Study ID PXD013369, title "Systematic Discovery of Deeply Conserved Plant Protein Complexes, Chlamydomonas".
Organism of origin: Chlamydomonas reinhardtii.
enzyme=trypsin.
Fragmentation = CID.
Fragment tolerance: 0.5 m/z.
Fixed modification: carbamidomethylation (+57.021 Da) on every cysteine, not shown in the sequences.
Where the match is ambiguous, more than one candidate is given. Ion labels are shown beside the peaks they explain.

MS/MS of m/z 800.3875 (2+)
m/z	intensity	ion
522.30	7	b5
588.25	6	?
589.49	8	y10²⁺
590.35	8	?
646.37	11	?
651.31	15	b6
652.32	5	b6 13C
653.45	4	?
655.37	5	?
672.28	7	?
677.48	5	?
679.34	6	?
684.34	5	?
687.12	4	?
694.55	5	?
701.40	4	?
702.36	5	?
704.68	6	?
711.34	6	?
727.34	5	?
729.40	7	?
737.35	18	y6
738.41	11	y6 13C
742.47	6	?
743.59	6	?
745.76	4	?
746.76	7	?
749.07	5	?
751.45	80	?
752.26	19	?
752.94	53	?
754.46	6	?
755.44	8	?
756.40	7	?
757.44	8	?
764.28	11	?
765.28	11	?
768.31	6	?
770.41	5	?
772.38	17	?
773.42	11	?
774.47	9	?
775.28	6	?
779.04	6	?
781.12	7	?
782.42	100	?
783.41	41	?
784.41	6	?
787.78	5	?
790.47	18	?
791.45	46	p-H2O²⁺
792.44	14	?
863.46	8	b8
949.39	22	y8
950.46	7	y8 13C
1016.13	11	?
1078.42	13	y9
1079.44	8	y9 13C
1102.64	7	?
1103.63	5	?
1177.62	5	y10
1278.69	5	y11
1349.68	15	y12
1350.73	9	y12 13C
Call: LHATVEPDPNSEYK (prob. 99%)
Elemental formula: C70H106N18O25
Calculated monoisotopic mass: 1598.7577 Da
Precursor mass error: +1.7 ppm
Backbone bonds with an ion: 6 of 13
Source protein: MHD domain-containing protein (CHLRE_02g146600v5, A0A2K3E3P6)
Protein positions: 303-316
Protein's organism: Chlamydomonas reinhardtii
Precursor neutral mass: 1598.760 Da